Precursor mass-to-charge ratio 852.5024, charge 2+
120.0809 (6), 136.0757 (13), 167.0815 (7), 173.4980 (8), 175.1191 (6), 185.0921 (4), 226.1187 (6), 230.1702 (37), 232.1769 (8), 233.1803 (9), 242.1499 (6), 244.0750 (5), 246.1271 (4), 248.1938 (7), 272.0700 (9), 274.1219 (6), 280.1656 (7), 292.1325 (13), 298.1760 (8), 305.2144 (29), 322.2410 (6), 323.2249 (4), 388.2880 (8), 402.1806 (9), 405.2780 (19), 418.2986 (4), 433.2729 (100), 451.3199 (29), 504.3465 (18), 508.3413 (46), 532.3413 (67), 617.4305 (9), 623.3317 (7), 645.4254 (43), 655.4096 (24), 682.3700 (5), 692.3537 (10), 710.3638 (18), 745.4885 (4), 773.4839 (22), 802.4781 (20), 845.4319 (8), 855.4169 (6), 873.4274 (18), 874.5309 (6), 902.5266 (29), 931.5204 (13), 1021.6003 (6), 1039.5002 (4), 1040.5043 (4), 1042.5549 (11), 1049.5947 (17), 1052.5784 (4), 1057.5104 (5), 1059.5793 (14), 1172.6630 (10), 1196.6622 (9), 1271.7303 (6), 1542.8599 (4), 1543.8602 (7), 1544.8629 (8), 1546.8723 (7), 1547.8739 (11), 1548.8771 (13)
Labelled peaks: 451.32 = y1, 508.34 = y2, 655.41 = y3, 802.48 = y4, 931.52 = y5, 1059.58 = y6, 1172.66 = y7, 1271.73 = y8, 433.27 = b1, 532.34 = b2, 645.43 = b3, 773.48 = b4, 902.53 = b5, 1049.59 = b6, 1196.66 = b7, 1042.55 = y6-NH3, 405.28 = a1, 504.35 = a2, 617.43 = a3, 745.49 = a4, 874.53 = a5, 1021.60 = a6, 242.15 = internal-IQ, 120.08 = immonium F, 305.21 = tag ion
Suggested sequence: [+304.2071]-QVIQEFFGK[+304.2071]
Confidence in the match: confident, 99%
Mods: a TMTpro tag on the N-terminus and a TMTpro tag on K9
Error: -0.1 ppm
Cleavages seen: 8 of 8
Protein: Heat shock 70 kDa protein 13 (Hspa13, O35162)
Precursor neutral mass: 1702.990 Da
Residues whose order the peaks leave open: none

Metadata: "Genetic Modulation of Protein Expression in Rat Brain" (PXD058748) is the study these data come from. Species sampled: Rattus norvegicus. Sample details: material: whole brain. enzyme=trypsin. Tandem mass spectra were obtained on Orbitrap Fusion by means of HCD fragmentation.